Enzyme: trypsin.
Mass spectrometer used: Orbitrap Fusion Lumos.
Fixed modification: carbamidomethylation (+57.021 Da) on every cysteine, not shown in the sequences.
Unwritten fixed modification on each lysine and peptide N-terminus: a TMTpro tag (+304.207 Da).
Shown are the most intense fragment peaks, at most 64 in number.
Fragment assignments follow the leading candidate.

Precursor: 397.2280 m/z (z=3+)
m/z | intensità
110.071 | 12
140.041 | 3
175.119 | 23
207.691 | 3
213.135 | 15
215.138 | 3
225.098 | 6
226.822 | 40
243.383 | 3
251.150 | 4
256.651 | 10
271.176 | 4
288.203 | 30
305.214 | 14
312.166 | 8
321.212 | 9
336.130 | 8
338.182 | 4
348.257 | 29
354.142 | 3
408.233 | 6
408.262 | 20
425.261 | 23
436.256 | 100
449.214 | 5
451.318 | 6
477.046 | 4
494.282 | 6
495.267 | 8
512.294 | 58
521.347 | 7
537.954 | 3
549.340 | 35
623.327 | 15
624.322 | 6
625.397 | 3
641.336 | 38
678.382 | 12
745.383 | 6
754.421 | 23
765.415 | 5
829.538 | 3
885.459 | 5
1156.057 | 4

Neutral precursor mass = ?
(m/z − 1.00728) × 3 = 1188.662 Da.

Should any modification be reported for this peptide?
Negative.

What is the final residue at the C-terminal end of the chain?
Arginine (R).

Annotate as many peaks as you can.
436.256 b1 | 512.294 y4 | 641.336 y5 | 549.340 b2 | 288.203 y2 | 754.421 y6 | 425.261 y3 | 175.119 y1 | 408.262 a1 | 623.327 y5-H2O | 213.135 y3++ | 305.214 tag ion | 110.071 H immonium | 678.382 b3 | 256.651 y4++ | 312.166 y5-H2O++ | 336.130 internal-ESH-H2O | 495.267 y4-NH3 | 521.347 a2 | 494.282 y4-H2O | 225.098 internal-SH | 408.233 y3-NH3 | 765.415 b4 | 338.182 internal-SHL | 251.150 internal-HL | 271.176 y2-NH3 | 354.142 internal-ESH

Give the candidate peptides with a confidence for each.
MLESHLR
Conf.: confident
Alternative assignments: none

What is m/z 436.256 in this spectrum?
What appears at m/z 436.256 is b1, namely the first residue (M), charge 1+.

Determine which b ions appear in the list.
b1, b2, b3 and b4.